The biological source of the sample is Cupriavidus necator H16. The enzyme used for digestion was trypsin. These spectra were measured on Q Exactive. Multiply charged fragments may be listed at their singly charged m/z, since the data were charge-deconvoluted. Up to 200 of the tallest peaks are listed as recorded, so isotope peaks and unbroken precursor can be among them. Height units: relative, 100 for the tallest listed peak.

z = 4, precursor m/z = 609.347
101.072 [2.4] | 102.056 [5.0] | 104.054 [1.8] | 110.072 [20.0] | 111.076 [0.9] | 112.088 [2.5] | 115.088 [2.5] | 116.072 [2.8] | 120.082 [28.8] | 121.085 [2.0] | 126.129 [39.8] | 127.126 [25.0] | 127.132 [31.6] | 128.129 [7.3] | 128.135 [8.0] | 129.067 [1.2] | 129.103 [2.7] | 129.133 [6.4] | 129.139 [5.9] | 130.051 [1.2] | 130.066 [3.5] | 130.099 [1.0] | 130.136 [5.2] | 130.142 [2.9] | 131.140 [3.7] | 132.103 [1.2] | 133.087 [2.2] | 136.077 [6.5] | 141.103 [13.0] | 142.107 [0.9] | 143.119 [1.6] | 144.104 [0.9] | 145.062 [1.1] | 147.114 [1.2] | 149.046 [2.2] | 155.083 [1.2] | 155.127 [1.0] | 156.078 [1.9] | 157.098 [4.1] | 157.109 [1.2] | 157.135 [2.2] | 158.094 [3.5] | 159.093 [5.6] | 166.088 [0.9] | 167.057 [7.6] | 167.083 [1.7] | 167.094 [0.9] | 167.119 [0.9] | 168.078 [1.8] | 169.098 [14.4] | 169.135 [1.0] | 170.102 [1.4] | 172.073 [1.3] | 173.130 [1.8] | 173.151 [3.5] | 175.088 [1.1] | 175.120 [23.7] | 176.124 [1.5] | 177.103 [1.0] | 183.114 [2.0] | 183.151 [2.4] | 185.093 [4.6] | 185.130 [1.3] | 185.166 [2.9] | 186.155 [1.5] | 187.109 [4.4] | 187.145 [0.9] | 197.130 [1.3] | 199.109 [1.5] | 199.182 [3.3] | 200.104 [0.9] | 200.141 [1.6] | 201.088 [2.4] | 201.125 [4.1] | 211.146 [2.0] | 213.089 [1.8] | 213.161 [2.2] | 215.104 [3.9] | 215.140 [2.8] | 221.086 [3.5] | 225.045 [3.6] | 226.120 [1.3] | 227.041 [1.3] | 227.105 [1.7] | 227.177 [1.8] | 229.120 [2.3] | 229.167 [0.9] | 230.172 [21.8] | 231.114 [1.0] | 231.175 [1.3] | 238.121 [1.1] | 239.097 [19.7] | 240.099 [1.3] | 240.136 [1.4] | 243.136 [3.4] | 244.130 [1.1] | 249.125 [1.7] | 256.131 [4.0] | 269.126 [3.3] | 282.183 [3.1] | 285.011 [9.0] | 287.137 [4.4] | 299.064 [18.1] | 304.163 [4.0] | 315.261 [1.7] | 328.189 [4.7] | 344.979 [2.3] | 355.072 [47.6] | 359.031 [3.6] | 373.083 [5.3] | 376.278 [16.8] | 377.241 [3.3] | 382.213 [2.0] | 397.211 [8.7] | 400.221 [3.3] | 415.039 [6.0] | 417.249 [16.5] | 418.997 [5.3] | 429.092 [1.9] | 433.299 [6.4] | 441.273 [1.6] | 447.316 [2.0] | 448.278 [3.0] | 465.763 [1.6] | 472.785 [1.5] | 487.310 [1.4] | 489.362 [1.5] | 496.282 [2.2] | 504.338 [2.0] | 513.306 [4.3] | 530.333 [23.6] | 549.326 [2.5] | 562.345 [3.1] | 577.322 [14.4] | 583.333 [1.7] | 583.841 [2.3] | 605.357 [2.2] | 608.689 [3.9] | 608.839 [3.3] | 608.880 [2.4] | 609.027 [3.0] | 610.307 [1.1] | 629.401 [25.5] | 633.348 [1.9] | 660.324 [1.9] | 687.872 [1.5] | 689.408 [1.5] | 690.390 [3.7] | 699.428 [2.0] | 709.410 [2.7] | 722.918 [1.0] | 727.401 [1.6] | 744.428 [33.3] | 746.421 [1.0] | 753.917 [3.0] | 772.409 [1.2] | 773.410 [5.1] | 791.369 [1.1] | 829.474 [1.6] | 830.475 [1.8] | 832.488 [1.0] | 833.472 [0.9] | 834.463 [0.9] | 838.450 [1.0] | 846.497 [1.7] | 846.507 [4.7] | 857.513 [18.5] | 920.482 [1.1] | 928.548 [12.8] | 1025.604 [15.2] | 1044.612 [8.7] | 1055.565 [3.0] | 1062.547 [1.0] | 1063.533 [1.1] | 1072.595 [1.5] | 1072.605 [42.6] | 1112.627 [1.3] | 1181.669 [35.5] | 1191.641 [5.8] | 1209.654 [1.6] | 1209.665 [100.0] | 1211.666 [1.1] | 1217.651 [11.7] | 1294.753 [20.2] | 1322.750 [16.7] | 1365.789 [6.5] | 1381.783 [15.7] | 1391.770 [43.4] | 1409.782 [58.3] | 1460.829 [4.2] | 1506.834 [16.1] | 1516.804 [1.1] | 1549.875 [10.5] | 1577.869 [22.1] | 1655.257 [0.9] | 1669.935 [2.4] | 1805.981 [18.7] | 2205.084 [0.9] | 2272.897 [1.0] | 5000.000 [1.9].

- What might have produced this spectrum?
  [TMT6plex]-FAEIRPEHISPALDVLLER
Conf.: confident

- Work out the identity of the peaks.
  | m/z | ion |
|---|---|
| 175.120 | y1 |
| 304.163 | y2 |
| 417.249 | y3 |
| 530.333 | y4 |
| 629.401 | y5 |
| 744.428 | y6 |
| 857.513 | y7 |
| 928.548 | y8 |
| 1025.604 | y9 |
| 513.306 | y9²⁺ |
| 1112.627 | y10 |
| 746.421 | y13²⁺ |
| 377.241 | b1 |
| 448.278 | b2 |
| 577.322 | b3 |
| 846.507 | b5 |
| 1072.605 | b7 |
| 1209.665 | b8 |
| 1322.750 | b9 |
| 1409.782 | b10 |
| 1506.834 | b11 |
| 753.917 | b11²⁺ |
| 1577.869 | b12 |
| 1805.981 | b14 |
| 157.109 | y1-H2O |
| 158.094 | y1-NH3 |
| 287.137 | y2-NH3 |
| 400.221 | y3-NH3 |
| 727.401 | y6-NH3 |
| 829.474 | b5-NH3 |
| 1391.770 | b10-H2O |
| 549.326 | a3 |
| 1044.612 | a7 |
| 1181.669 | a8 |
| 1294.753 | a9 |
| 1381.783 | a10 |
| 1549.875 | a12 |
| 141.103 | internal PA-CO |
| 157.098 | internal SP-CO |
| 157.135 | internal AL-CO |
| 167.083 | internal SP-H2O |
| 169.098 | internal PA |
| 173.130 | internal IS-CO |
| 183.114 | internal IS-H2O |
| 185.093 | internal SP |
| 185.130 | internal AL |
| 185.166 | internal VL-CO |
| 187.109 | internal DV-CO |
| 199.109 | internal PE-CO |
| 199.182 | internal LL-CO |
| 201.088 | internal AE |
| 201.125 | internal IS |
| 213.161 | internal VL |
| 215.104 | internal DV |
| 215.140 | internal EI-CO |
| 227.105 | internal PE |
| 227.177 | internal LL |
| 229.120 | internal LD |
| 238.121 | internal SPA-H2O |
| 243.136 | internal EI |
| 256.131 | internal SPA |
| 282.183 | internal PAL |
| 328.189 | internal LDV |
| 397.211 | internal PALD |
| 441.273 | internal LDVL |
| 496.282 | internal PALDV |
| 102.056 | immonium E |
| 110.072 | immonium H |
| 112.088 | immonium R-NH3 |
| 120.082 | immonium F |
| 230.172 | whole tag |
| 126.129 | reporter |
| 127.126 | reporter |
| 127.132 | reporter |
| 128.129 | reporter |
| 128.135 | reporter |
| 129.133 | reporter |
| 129.139 | reporter |
| 130.136 | reporter |
| 130.142 | reporter |
| 131.140 | reporter |
| 111.076 | immonium H isotope |
| 121.085 | immonium F isotope |
| 142.107 | internal PA-CO isotope |
| 170.102 | internal PA isotope |
| 176.124 | y1 isotope |
| 231.175 | whole tag isotope |

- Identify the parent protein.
  oligopeptidase A (dcp, Q0KBW6), residues 20 to 38.

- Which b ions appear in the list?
  b1, b2, b3, b5, b7, b8, b9, b10, b11, b12 and b14.